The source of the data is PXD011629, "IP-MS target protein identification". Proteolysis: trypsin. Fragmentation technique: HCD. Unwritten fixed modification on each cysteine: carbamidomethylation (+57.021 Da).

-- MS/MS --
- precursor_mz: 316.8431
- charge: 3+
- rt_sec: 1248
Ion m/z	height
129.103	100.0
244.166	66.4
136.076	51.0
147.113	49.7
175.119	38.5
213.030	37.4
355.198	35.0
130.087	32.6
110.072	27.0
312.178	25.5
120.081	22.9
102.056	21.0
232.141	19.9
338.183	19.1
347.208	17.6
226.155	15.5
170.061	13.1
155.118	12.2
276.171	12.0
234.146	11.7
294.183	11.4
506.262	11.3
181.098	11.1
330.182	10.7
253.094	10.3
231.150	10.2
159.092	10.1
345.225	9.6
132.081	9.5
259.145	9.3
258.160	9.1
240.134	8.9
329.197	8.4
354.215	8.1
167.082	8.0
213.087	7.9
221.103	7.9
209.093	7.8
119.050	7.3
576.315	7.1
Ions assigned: y1+ = 147.113, y2+ = 244.166, b2+ = 276.171, b3+ = 347.208, y1-H2O+ = 129.103, y1-NH3+ = 130.087, y2-H2O+ = 226.155, y3-H2O+ = 354.215, y3-NH3+ = 355.198, b2-H2O+ = 258.160, b2-NH3+ = 259.145, b3-H2O+ = 329.197, b3-NH3+ = 330.182, immonium E = 102.056, immonium F = 120.081
Peptide: KFAETQPK (prob. 99%)
Modified residues: none | Chemical formula: C43H69N11O13 | Share of listed intensity explained: 52% | Residues whose order the peaks leave open: K1-F2, E4-Q6